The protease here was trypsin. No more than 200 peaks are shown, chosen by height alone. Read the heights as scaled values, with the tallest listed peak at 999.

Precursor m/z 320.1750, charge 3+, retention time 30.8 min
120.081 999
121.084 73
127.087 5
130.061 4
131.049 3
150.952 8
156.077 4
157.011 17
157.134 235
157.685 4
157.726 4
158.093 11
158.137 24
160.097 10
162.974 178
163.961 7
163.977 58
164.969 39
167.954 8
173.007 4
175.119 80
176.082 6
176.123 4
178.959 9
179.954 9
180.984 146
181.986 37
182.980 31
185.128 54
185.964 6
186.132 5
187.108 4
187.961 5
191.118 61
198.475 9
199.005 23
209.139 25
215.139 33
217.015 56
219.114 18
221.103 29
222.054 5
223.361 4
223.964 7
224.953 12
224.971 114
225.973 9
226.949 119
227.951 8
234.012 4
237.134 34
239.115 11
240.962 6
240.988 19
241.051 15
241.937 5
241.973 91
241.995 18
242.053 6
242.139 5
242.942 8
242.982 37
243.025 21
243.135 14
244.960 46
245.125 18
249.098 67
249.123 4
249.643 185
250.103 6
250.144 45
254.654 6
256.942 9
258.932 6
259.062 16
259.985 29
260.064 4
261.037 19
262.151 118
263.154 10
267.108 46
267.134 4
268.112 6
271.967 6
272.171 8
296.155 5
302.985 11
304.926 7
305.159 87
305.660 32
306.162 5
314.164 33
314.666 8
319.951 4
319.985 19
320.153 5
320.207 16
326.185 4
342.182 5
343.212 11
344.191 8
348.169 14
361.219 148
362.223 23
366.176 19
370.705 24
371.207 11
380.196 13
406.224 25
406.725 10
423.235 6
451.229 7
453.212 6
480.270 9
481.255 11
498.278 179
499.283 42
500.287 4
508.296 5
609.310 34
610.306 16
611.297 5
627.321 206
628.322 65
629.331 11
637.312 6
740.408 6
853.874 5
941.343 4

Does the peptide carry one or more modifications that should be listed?
No, none.

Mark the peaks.
175.119 is y1+, 262.151 is y2+, 361.219 is y3+, 498.278 is y4+, 249.643 is y4++, 627.321 is y5+, 314.164 is y5++, 740.408 is y6+, 370.705 is y6++, 406.224 is y7++, 219.114 is b2+, 158.093 is y1-NH3+, 245.125 is y2-NH3+, 343.212 is y3-H2O+, 344.191 is y3-NH3+, 480.270 is y4-H2O+, 481.255 is y4-NH3+, 609.310 is y5-H2O+, 305.159 is y5-H2O++, 191.118 is a2+, 157.134 is int AI-CO, 185.128 is int AI, 187.108 is int VS, 209.139 is int HV-CO, 215.139 is int IE-CO, 237.134 is int HV, 239.115 is int EH-CO, 243.135 is int IE, 249.098 is int EH-H2O, 267.108 is int EH, 348.169 is int EHV-H2O, 366.176 is int EHV, 380.196 is int IEH, 451.229 is int AIEH, 453.212 is int EHVS, 120.081 is F immonium, 121.084 is F immonium isotope, 176.123 is y1+ isotope, 186.132 is int AI isotope, 250.103 is int EH-H2O isotope, 250.144 is y4++ isotope, 263.154 is y2+ isotope, 268.112 is int EH isotope, 305.660 is y5-H2O++ isotope, 306.162 is y5-H2O++ 2nd isotope, 314.666 is y5++ isotope, 362.223 is y3+ isotope, 371.207 is y6++ isotope, 406.725 is y7++ isotope, 499.283 is y4+ isotope, 500.287 is y4+ 2nd isotope, 628.322 is y5+ isotope, 629.331 is y5+ 2nd isotope

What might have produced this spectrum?
FAIEHVSR (99%)

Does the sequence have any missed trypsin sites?
No site was missed.

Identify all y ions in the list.
y1, y2, y3, y4, y5, y6 and y7.

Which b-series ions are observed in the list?
b2.